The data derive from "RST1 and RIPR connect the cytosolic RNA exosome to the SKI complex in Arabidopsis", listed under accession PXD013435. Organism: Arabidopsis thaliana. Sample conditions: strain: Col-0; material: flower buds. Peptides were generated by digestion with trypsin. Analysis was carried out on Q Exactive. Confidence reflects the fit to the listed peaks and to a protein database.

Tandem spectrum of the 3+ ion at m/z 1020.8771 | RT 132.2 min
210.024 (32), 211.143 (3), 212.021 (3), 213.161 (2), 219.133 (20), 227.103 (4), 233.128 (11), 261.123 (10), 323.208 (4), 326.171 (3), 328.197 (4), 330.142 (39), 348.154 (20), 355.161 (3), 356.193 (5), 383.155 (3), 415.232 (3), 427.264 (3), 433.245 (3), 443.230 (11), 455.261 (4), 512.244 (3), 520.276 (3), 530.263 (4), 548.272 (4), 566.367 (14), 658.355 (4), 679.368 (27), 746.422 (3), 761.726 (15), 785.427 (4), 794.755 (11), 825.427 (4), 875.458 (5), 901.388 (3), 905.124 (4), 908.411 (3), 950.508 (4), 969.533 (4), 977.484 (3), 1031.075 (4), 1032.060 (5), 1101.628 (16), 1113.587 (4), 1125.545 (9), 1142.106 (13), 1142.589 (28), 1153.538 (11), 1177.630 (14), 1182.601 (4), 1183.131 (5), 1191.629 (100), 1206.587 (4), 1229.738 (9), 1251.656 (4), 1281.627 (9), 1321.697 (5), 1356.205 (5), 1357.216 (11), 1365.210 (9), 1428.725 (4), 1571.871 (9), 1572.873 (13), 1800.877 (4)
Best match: AGAGVVKYELLKPTSEHGVTGMGVPYSISI
P(correct): 90%
Modifications: none
Elemental formula: C138H222N34O42S
Theoretical neutral mass: 3059.6002 Da
Explained intensity: 43%
Bonds covered: 12 of 29
Precursor neutral mass: 3059.609 Da
Order not fixed by the main ion series: A1-V5, K7-Y8, P13-M22, P25-Y26, S29-I30
Fragment ions: 219.133 [y(2)]; 328.197 [a(5)]; 348.154 [int PYS]; 356.193 [b(5)]; 455.261 [b(6)]; 520.276 [int VKYE]; 548.272 [int PYSIS]; 679.368 [y(6)]; 746.422 [b(8)]; 875.458 [b(9)]; 1101.628 [b(11)]; 1113.587 [b(22)²⁺]; 1142.106 [b(23)²⁺]; 1183.131 [b(24)-NH3²⁺]; 1191.629 [b(24)²⁺]; 1229.738 [b(12)]; 1321.697 [b(26)²⁺]; 1356.205 [b(27)-H2O²⁺]; 1365.210 [b(27)²⁺]